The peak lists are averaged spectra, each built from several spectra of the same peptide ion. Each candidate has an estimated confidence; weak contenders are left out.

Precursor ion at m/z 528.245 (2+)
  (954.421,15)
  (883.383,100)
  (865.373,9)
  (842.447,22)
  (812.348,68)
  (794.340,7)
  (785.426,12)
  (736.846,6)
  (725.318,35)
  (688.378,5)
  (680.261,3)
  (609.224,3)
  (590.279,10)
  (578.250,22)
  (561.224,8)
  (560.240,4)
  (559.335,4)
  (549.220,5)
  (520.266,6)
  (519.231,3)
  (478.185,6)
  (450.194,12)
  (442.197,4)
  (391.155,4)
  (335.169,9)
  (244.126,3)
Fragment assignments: 335.169 = y3+ +MGK | 450.194 = y4+ +D | 578.250 = y5+ +Q | 725.318 = y6+ +F | 812.348 = y7+ +S | 883.383 = y8+ +A | 442.197 = y8++ | 954.421 = y9+ +A | 244.126 = b3+ +TAA | 560.240 = y5-H2O+ | 561.224 = y5-NH3+ | 794.340 = y7-H2O+ | 865.373 = y8-H2O+ | 519.231 = prec-H2O++ | 391.155 = internal FQD | 478.185 = internal SFQD
First choice: TAASFQDMGK (prob. 0.99)
Modifications: none
Formula: C44H70N12O16S
Cleavages seen: 7 of 9
Residues whose order the peaks leave open: M8-K10

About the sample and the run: Organism: Zea mays. Dissociation method: CID.